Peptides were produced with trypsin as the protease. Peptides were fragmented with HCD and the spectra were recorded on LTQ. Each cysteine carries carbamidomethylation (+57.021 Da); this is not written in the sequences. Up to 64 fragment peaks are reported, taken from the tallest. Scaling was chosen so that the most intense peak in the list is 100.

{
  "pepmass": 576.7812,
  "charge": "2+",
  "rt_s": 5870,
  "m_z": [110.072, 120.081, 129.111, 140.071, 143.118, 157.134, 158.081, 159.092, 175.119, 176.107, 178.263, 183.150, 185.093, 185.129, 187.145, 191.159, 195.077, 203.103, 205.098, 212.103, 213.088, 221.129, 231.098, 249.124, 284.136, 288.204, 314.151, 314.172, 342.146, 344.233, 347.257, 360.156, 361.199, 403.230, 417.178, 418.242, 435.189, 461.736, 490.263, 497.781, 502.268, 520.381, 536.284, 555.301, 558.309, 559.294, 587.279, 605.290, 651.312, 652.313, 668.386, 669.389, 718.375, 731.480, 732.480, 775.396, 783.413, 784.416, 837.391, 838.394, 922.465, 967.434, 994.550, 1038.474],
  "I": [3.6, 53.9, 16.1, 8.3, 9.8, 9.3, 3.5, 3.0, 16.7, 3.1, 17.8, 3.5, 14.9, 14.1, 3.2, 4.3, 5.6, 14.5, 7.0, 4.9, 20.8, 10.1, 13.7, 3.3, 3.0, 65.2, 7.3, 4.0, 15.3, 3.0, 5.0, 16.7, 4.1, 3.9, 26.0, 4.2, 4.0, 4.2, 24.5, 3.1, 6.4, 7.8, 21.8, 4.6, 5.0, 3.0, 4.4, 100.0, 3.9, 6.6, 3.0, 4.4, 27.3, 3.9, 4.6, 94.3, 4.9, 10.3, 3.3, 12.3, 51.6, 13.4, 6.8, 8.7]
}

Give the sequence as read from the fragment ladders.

Precursor neutral mass is 1151.548 Da (m/z 576.7812, charge state 2+).

The y ladder begins at 19.018 (water plus a proton) and is read from the C-terminus:
y1 175.119: +156.101 = R
y2 288.204: +113.085 = L/I
y3 403.230: +115.026 = D
y4 490.263: +87.033 = S
y5 605.290: +115.027 = D
y6 718.375: +113.085 = L/I
y7 775.396: +57.021 = G
y8 922.465: +147.069 = F
Delta (MH+ - last y): 230.09 = possibly E + T, or M + V

b ions read from the N-terminal end; the starting point is a proton (1.007):
b2 231.098: +230.091 = possibly E + T, or M + V
b4 435.189: +204.091 = possibly F + G

Sequence with mass gaps: (230.091 Da)FGLDSDLR. I and L are not distinguished.

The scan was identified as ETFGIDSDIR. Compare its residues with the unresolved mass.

- ET: calculated 230.090, observed 230.091
The peptide's calculated mass is 1151.546 Da.

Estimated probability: 99%
Peaks accounted for: F immonium (120.081); y1 (175.119); a2 (203.103); internal FG (205.098); b2-H2O (213.088); internal TF-CO (221.129); b2 (231.098); internal TF (249.124); y2 (288.204); b3-H2O (360.156); y3 (403.230); b4-H2O (417.178); b4 (435.189); y8 2+ (461.736); y4 (490.263); y5-H2O (587.279); y5 (605.290); y6 (718.375); y7 (775.396); y8 (922.465)